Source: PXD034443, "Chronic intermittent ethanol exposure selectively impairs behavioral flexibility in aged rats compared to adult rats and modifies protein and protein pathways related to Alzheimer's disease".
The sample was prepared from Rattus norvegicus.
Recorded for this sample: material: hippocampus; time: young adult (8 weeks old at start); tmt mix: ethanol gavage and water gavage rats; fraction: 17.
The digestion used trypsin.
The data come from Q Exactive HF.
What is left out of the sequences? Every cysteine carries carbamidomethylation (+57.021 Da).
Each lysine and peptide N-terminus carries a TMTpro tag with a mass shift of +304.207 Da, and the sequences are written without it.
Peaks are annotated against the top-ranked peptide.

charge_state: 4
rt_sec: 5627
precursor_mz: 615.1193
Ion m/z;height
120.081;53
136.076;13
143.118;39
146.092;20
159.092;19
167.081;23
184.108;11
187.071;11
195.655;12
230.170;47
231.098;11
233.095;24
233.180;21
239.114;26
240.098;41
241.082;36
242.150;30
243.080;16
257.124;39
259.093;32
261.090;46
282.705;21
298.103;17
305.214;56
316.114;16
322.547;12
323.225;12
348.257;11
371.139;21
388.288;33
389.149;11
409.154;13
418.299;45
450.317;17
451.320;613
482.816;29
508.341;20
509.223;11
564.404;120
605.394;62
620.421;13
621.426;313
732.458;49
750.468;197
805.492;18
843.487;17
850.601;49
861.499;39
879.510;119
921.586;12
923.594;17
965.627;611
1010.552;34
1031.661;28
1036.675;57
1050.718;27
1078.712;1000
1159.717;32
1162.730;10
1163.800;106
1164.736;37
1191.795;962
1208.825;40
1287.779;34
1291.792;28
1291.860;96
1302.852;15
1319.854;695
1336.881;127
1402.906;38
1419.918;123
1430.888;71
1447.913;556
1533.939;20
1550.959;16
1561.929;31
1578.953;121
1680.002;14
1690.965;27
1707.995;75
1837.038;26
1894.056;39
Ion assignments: y_1 +K = 451.32; y_2 +L = 564.40; y_2(2+) = 282.71; y_3 +G = 621.43; y_4 +E = 750.47; y_5 +E = 879.51; y_6 +M = 1010.55; b_1 +I = 418.30; b_2 +K = 850.60; b_3 +D = 965.63; b_4 +L = 1078.71; b_5 +L = 1191.80; b_6 +Q = 1319.85; b_7 +Q = 1447.91; b_8 +M = 1578.95; b_9 +E = 1708.00; b_10 +E = 1837.04; b_11 +G = 1894.06; y_4-H2O = 732.46; y_5-H2O = 861.50; b_7-NH3 = 1430.89; b_8-NH3 = 1561.93; b_9-NH3 = 1690.97; a_4 = 1050.72; a_5 = 1163.80; a_6 = 1291.86; a_7 = 1419.92; a_8 = 1550.96; a_9 = 1680.00; internal EG = 187.07; internal EE-CO = 231.10; internal ME-CO = 233.10; internal EE-H2O = 241.08; internal LQ = 242.15; internal ME-H2O = 243.08; internal QQ = 257.12; internal EE = 259.09; internal ME = 261.09; internal EEG-H2O = 298.10; internal EEG = 316.11; internal QME-H2O = 371.14; internal QME = 389.15; whole tag = 305.21
Assignment: IKDLLQQMEEGLK
Posterior probability: 0.99
Calculated monoisotopic mass: 2456.4494 Da
Precursor mass error: -0.5 ppm
Bond coverage: 12 of 12
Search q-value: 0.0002
Neutral mass: 2456.448 Da
Residues the ladder does not order: none